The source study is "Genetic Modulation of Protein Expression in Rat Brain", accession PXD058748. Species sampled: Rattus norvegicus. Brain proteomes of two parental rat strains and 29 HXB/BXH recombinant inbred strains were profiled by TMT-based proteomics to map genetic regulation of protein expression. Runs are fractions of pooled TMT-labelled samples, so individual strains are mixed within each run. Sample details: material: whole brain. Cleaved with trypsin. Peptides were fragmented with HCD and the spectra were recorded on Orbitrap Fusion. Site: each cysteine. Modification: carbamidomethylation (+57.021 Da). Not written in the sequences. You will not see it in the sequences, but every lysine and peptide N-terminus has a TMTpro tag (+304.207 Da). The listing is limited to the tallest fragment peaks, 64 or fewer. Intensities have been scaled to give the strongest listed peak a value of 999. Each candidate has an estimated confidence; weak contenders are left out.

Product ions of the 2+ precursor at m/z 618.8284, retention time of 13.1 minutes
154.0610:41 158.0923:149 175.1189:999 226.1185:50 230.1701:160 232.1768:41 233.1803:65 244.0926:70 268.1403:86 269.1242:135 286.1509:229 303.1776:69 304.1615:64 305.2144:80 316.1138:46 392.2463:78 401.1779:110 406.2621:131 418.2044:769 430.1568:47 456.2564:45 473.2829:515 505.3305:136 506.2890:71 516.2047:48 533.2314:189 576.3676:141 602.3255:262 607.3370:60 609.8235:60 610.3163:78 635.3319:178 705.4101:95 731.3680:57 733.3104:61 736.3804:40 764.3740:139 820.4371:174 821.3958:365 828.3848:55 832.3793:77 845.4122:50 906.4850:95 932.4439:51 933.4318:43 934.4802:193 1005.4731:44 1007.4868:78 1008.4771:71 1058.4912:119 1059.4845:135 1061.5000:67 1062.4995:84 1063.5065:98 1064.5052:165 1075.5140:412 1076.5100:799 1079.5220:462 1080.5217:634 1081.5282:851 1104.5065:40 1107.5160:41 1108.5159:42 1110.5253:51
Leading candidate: SNEEGIQR
P(correct): 99%
Mods: only the fixed ones
Chemical formula: C44[13C]7H86N14[15N]2O19
Theoretical neutral mass: 1235.6431 Da
Share of listed intensity explained: 36%
Cleavages seen: 7 of 7
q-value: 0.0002
Neutral mass: 1235.642 Da
Residues whose order the peaks leave open: none
Peak identities:
158.09 → y1-NH3
175.12 → y1
286.15 → y2-NH3
303.18 → y2
305.21 → cleaved tag
316.11 → internal EEG
392.25 → b1
430.16 → internal NEEG
456.26 → y4-NH3
473.28 → y4
506.29 → b2
602.33 → y5
607.34 → a3
609.82 → parent-H2O++
610.32 → parent-NH3++
635.33 → b3
731.37 → y6
736.38 → a4
764.37 → b4
821.40 → b5
828.38 → y7-NH3
845.41 → y7
906.49 → a6
934.48 → b6
Probably co-isolated: TVAEDNER, charge 2, m/z 619.32; its peaks: y2 304.16, y3 418.20, b2 505.33, y4 533.23, b3 576.37, b4 705.41, y6 733.31, b5 820.44, y7 832.38